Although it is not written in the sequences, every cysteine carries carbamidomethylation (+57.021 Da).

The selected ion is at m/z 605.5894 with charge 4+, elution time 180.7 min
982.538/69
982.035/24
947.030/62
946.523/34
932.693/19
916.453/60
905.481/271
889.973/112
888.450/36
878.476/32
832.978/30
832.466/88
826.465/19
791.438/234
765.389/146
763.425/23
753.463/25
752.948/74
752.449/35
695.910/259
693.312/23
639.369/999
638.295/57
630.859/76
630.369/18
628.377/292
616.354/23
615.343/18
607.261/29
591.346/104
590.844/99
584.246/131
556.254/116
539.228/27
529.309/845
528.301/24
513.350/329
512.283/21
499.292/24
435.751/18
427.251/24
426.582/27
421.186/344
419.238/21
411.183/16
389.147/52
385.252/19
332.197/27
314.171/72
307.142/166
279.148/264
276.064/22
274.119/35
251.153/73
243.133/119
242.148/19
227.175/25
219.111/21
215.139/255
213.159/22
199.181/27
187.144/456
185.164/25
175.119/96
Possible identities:
  TLLEALDCILPPTRPTDKPLR, confident, 99%
Modified residues: only the fixed ones
Chemical formula: C107H183N29O32S
Matched intensity: 53%
Bond coverage: 13 of 20
Observed mass: 2418.328 Da
Peak assignments: y1 (175.119) | y3 (385.252) | y4 (513.350) | y5 (628.377) | y10^2+ (590.844) | y11^2+ (639.369) | y11^3+ (426.582) | y12^2+ (695.910) | y13^2+ (752.449) | y14^2+ (832.466) | y15^2+ (889.973) | y16^2+ (946.523) | y17^2+ (982.035) | b2 (215.139) | b5 (528.301) | y11-H2O^2+ (630.369) | y11-NH3^2+ (630.859) | a2 (187.144) | int(LL-CO) (199.181) | int(LL) (227.175) | int(LE) (243.133) | int(CI) (274.119) | int(DC) (276.064) | int(LEA) (314.171) | int(LDC) (389.147) | int(LLEA) (427.251) | y10^2+ isotope (591.346) | y16^2+ isotope (947.030)

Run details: The sample under study is from Homo sapiens. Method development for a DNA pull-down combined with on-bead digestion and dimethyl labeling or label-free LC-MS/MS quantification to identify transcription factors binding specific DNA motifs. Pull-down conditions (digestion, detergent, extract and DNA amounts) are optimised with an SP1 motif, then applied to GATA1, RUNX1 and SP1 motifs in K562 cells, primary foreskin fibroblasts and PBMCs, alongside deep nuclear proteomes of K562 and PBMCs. Sample conditions: strain: K562; treatment: none (nuclear proteome); extract: nuclear extract, FASP digest; method: label-free, SAX fractionation; fraction: SAX pH 5. Fragment ions were generated by HCD.